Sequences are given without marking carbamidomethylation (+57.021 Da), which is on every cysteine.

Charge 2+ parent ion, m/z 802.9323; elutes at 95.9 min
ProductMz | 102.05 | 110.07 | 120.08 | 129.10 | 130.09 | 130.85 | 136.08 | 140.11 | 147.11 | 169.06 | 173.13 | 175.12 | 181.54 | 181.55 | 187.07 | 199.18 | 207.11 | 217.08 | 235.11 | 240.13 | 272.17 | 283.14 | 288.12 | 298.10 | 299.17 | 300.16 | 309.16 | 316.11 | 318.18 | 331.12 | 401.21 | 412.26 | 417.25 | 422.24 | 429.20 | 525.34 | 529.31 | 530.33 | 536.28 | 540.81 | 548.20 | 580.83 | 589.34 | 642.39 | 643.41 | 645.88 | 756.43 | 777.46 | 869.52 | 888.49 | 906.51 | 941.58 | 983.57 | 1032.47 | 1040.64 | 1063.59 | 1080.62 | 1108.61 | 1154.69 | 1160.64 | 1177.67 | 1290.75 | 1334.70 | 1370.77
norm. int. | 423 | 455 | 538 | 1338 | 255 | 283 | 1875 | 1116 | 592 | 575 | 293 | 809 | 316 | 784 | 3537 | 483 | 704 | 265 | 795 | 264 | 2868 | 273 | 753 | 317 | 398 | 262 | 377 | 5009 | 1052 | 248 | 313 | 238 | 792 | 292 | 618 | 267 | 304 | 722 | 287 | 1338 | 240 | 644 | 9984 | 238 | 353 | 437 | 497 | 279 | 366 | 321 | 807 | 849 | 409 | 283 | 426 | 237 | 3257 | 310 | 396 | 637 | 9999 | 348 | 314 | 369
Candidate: YASENVNK[Propionyl]LLVGNK
Estimated probability: 40%
Explained peaks:
102.05 imm. E
129.10 y1-18
130.09 y1-17
136.08 imm. Y
147.11 y1
207.11 a2
235.11 b2
318.18 y3
417.25 y4
530.33 y5
548.20 b5-17
643.41 y6
941.58 y8
1040.64 y9
1154.69 y10
1370.77 y12

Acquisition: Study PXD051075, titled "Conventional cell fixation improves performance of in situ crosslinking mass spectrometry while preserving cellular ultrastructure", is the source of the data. The study covers Escherichia coli and Homo sapiens. Digest: trypsin. The mass spectrometer used was Orbitrap Eclipse, with HCD as the fragmentation method.